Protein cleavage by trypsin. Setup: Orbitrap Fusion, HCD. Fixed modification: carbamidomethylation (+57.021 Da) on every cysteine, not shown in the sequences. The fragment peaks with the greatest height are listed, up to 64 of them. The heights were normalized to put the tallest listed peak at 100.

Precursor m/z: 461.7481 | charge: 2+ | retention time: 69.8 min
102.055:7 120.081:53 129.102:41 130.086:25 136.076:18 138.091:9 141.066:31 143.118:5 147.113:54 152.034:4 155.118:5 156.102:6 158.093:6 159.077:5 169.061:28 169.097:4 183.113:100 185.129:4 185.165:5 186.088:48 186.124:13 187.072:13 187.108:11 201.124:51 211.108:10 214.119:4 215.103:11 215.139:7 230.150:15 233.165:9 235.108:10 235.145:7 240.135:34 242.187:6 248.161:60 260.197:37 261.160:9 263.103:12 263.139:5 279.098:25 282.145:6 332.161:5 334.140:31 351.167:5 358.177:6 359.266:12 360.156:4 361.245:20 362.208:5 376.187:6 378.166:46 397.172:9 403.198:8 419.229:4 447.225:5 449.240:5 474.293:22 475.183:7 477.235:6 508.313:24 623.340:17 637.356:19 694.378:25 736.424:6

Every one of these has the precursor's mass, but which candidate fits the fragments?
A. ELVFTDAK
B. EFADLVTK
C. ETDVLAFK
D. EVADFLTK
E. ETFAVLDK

Answer: D, EVADFLTK.

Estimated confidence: 99%
Peak annotations:
y1: 147.113
y2: 248.161
y3: 361.245
y4: 508.313
y5: 623.340
y6: 694.378
y1-H2O: 129.102
y1-NH3: 130.086
y2-H2O: 230.150
b2-H2O: 211.108
b3-H2O: 282.145
b4-H2O: 397.172
a1: 102.055
a2: 201.124
internal-ADF: 334.140
internal-FLT: 362.208
internal-DFL: 376.187
internal-ADFL: 447.225
internal-DFLT: 477.235
imm(F): 120.081
Looks chimeric with: ANVYDVLK/2 at m/z 461.26, with b2 186.088, y2 260.197, y3 359.266, y4 474.293, y5 637.356, y6 736.424